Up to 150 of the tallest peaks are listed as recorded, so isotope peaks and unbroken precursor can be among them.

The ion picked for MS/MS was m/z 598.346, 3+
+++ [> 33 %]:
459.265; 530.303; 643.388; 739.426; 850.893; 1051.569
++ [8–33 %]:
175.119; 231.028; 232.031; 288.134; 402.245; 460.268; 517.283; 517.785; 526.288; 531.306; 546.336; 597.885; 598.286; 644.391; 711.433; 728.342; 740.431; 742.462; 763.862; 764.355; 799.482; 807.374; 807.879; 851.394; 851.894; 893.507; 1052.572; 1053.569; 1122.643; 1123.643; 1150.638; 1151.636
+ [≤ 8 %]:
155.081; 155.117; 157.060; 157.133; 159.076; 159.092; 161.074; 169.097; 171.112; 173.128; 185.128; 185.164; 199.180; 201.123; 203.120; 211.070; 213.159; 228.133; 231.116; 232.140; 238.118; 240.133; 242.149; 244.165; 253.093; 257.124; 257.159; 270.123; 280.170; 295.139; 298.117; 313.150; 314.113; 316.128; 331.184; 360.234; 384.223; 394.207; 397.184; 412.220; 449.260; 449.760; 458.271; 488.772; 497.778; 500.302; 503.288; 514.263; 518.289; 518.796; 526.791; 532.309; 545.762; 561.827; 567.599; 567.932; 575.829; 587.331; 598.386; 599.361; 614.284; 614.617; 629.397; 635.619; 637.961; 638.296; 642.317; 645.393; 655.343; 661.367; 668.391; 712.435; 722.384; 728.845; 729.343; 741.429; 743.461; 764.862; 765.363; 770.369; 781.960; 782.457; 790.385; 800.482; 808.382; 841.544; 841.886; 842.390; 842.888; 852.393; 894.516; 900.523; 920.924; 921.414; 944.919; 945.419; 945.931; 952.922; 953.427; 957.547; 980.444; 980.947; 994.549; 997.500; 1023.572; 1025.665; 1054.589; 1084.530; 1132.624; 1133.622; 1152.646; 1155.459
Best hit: VMLRPAAPGTGVIAGGAVR (0.99)
Elemental formula: C78H137N25O21S
Monoisotopic mass: 1792.0142 Da
Bond coverage: 13 of 18
Measured neutral mass: 1792.016 Da
Ion assignments:
mz,ion
155.08,int. PG
157.13,int. IA-CO
159.08,int. GT
169.10,int. PA
171.11,int. AV
175.12,y1
185.13,int. IA
185.16,int. VI-CO
203.12,a2
213.16,int. VI
228.13,int. GAV
231.12,b2
240.13,int. PAA
242.15,int. IAG
257.12,int. AGGA
257.16,y2-NH3
313.15,int. PGTG
394.21,int. PAAPG
402.25,y4
412.22,int. PGTGV
459.27,y5
460.27,y5 13C
488.77,b10-H2O(2+)
497.78,b10(2+)
500.30,b4
517.28,b11-H2O(2+)
517.79,b11-H2O(2+) 13C
518.29,b11-H2O(2+) 13C2
526.29,b11(2+)
526.79,b11(2+) 13C
530.30,y6
531.31,y6 13C
532.31,y6 13C2
643.39,y7
644.39,y7 13C
645.39,y7 13C2
668.39,b6
711.43,a7
712.44,a7 13C
739.43,b7
740.43,b7 13C
741.43,b7 13C2
742.46,y8
743.46,y8 13C
781.96,y17(2+)
782.46,y9-NH3
799.48,y9
800.48,y9 13C
893.51,b9
894.52,b9 13C
900.52,y10
957.55,y11
994.55,b10
1023.57,a11
1051.57,b11
1052.57,b11 13C
1053.57,b11 13C2
1054.59,y12
1122.64,a12
1123.64,a12 13C
1132.62,b12-H2O
1133.62,b12-H2O 13C
1150.64,b12
1151.64,b12 13C
1152.65,b12 13C2

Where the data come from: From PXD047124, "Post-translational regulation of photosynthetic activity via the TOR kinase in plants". The sample derives from Nicotiana benthamiana. Sample details: material: leaf; treatment: vehicle (DMSO). The sample was digested using trypsin. For these measurements the instrument was Q Exactive and fragmentation was done by HCD.